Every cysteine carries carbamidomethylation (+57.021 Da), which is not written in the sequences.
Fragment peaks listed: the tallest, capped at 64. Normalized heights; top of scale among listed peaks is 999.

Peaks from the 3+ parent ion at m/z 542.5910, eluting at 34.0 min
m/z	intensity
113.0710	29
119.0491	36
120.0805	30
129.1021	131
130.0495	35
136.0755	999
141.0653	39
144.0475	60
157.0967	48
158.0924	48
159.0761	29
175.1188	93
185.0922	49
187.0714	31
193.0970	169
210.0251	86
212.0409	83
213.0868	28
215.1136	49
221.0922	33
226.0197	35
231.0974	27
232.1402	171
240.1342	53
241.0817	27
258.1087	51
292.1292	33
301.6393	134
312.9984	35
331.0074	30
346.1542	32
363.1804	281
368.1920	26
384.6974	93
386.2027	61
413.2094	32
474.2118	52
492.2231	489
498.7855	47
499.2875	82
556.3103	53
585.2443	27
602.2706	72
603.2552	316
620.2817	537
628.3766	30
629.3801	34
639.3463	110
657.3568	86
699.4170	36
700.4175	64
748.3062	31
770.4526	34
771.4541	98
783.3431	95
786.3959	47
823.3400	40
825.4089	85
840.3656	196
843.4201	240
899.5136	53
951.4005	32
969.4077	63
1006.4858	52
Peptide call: KEQLGTEGYQEMGR
Chance of being right: 0.70
Competing matches: KEQIGTEGYQEMGR (confidence 0.30)
Fragment ions for the first candidate: imm Y 136.0755; internal GT-H2O 141.0653; y(1)-NH3+ 158.0924; internal GT 159.0761; y(1)+ 175.1188; b(3)-NH3++ 185.0922; internal EG 187.0714; internal GY-CO 193.0970; internal TE-H2O 213.0868; y(2)-NH3+ 215.1136; internal GY 221.0922; internal TE 231.0974; y(2)+ 232.1402; b(2)-H2O+ 240.1342; internal EQ 258.1087; internal YQ 292.1292; y(5)-H2O++ 301.6393; y(3)-NH3+ 346.1542; y(3)+ 363.1804; b(3)-H2O+ 368.1920; b(7)-H2O++ 384.6974; b(3)+ 386.2027; b(8)-H2O++ 413.2094; y(4)-H2O+ 474.2118; y(4)+ 492.2231; b(4)+ 499.2875; b(5)+ 556.3103; y(5)-H2O+ 602.2706; y(5)-NH3+ 603.2552; y(5)+ 620.2817; b(6)-H2O+ 639.3463; b(6)+ 657.3568; y(6)+ 783.3431; b(7)+ 786.3959; y(7)-NH3+ 823.3400; b(8)-H2O+ 825.4089; y(7)+ 840.3656; b(8)+ 843.4201; y(8)-H2O+ 951.4005; y(8)+ 969.4077; b(9)+ 1006.4858

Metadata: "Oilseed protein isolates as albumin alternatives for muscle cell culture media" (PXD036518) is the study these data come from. Recorded for this sample: organism: Glycine max; material: soybean protein isolate; extract: alkaline extraction, acid precipitation, soluble at pH 7.2, ultrafiltration 3 kDa. Digested with trypsin. Spectra were acquired by HCD fragmentation; the instrument was Orbitrap Exploris 480.